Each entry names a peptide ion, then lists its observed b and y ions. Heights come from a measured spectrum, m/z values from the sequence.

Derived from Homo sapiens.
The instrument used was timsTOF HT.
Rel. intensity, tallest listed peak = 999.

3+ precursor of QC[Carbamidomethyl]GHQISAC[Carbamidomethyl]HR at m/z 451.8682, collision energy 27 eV
289.096 212 b2
312.178 364 y2
315.642 442 y5^2
472.209 654 y3
483.177 221 b4
504.743 364 y8^2
543.246 566 y4
611.235 244 b5
613.269 230 y10^2
630.278 999 y5
743.362 345 y6
871.420 704 y7
1008.479 318 y8

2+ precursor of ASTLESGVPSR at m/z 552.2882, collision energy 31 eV
260.124 43 b3
262.151 29 y2
359.204 294 y3
373.208 100 b4
458.272 125 y4
502.251 63 b5
515.294 311 y5
589.283 34 b6
602.326 990 y6
646.304 40 b7
731.368 999 y7
745.373 40 b8
844.452 333 y8
929.457 21 b10
945.500 65 y9
1032.532 31 y10

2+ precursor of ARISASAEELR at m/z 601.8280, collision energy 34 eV
288.203 519 y2
417.246 519 y3
428.262 264 b4
617.325 647 y5
657.368 879 b7
704.357 368 y6
775.394 456 y7
786.410 480 b8
862.427 431 y8
915.453 999 b9
975.511 431 y9
1028.537 519 b10

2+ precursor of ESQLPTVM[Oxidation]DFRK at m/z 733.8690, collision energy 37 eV
303.214 371 y2
345.140 540 b3
450.282 345 y3
458.225 417 b4
565.309 237 y4
656.325 376 b6
712.345 484 y5
755.393 227 b7
811.413 386 y6
912.461 679 y7
1009.514 999 y8
1017.456 190 b9
1122.598 227 y9

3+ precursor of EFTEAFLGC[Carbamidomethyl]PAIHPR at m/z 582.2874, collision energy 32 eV
345.706 943 y6^2
378.166 254 b3
409.231 285 y3
510.774 579 y9^2
593.352 491 y5
684.348 698 y12^2
690.405 999 y6
725.314 325 b6
734.872 293 y13^2
785.872 380 b14^2
907.457 674 y8
1020.541 365 y9

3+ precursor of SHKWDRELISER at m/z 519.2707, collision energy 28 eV
225.098 229 b2
353.193 80 b3
391.194 96 y3
405.704 170 b6^2
451.756 200 y7^2
470.225 98 b7^2
504.278 113 y4
509.270 151 y8^2
526.767 141 b8^2
539.273 195 b4
583.309 188 b9^2
602.309 83 y9^2
617.362 105 y5
626.825 185 b10^2
654.299 140 b5
666.357 999 y10^2
734.886 143 y11^2
746.404 58 y6
1052.527 103 b8